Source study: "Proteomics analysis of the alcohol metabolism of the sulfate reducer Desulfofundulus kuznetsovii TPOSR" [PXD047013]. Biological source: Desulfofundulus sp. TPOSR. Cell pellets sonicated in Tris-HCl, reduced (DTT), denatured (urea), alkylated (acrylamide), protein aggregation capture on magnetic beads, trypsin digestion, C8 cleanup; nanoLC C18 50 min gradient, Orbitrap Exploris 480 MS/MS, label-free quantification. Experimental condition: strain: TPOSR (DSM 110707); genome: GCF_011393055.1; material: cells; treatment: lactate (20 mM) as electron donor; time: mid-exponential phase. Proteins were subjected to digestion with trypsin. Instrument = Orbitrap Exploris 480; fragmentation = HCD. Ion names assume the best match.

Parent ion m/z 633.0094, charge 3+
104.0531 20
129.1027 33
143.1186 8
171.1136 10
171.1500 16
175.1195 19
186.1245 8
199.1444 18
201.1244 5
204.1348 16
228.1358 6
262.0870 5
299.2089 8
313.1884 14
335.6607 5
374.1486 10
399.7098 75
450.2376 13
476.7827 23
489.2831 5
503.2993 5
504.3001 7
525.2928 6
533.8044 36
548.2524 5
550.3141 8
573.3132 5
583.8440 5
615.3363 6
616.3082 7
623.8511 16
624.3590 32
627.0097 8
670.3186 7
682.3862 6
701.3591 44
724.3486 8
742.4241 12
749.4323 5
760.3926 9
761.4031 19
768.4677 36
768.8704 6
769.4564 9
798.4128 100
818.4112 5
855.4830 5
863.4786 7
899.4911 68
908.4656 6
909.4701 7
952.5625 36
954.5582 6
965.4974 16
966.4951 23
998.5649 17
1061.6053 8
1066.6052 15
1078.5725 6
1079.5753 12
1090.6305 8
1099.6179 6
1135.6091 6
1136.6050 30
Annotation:
* 104.0531 = imm M
* 129.1027 = y1-18
* 143.1186 = a2
* 171.1136 = b2
* 186.1245 = y2-18
* 201.1244 = VT internal
* 204.1348 = y2
* 228.1358 = b3
* 399.7098 = y7^2
* 450.2376 = y8^2
* 489.2831 = y4
* 550.3141 = b11^2
* 627.0097 = p-18^3
* 701.3591 = y6
* 768.4677 = b8
* 798.4128 = y7
* 899.4911 = b9
* 998.5649 = b10
* 1099.6179 = b11
Best candidate: VAGVKEIAMVTPPDREGK (highly likely)
Modifications: none | Molecular formula: C82H141N23O26S | Monoisotopic mass: 1896.0139 Da | Precursor error: -4.0 ppm | Share of listed intensity explained: 48% | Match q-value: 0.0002 | From protein: Histidinol dehydrogenase (hisD, A0A1M6IUS5) | Position in protein: 147-164 | Residues whose order the peaks leave open: V1-A2, V4-A8, P13-D14, R15-E16, G17-K18